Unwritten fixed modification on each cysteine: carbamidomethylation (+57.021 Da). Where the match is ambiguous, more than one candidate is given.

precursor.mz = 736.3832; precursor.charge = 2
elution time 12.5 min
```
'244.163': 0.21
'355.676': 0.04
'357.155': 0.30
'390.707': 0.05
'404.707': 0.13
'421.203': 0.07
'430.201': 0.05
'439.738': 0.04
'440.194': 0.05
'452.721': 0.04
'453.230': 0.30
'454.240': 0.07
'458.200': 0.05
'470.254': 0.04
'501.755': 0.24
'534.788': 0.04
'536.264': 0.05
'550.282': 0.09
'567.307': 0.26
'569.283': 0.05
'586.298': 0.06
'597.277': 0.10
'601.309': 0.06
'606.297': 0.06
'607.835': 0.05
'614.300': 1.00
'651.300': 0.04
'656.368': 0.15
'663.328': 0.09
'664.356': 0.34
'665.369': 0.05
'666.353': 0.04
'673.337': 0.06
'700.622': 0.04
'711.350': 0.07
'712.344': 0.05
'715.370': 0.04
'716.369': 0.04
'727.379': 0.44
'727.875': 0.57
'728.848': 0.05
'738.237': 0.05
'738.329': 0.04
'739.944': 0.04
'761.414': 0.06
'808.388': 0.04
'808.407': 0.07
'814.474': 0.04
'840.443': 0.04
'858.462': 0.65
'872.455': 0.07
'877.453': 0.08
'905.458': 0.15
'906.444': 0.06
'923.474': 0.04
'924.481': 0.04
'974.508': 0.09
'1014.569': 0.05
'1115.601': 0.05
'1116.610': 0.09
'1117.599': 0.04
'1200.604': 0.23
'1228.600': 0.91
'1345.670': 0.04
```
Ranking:
- CPVTRPPPPPEPK, very high
Calculated mass: 1470.7653 Da; Bond coverage: 12 of 12; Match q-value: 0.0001; Neutral mass: 1470.752 Da; Termini: one end was not made by the enzyme; Order not shown by the fragments: none
Peak labels: y(2) (244.163); y(4) (470.254); y(5) (567.307); y(6) (664.356); y(7) (761.414); y(8) (858.462); y(9) (1014.569); y(10) (1115.601); y(11)^2 (607.835); y(12)^2 (656.368); b(3) (357.155); b(4) (458.200); b(5) (614.300); b(6) (711.350); b(7) (808.407); b(7)^2 (404.707); b(8) (905.458); b(8)^2 (453.230); b(9)^2 (501.755); b(10)^2 (550.282); b(11) (1228.600); b(12)^2 (663.328); y(8)-18 (840.443); b(4)-18 (440.194); b(5)-17 (597.277); b(11)-17^2 (606.297); a(11) (1200.604); precursor-18^2 (727.379); precursor-17^2 (727.875); int(PPPE) (421.203)

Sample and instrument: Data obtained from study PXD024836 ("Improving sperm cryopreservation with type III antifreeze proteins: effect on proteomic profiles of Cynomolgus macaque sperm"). Sample conditions: organism: Macaca fascicularis; material: sperm. Digestion enzyme: trypsin. Recorded on timsTOF Pro.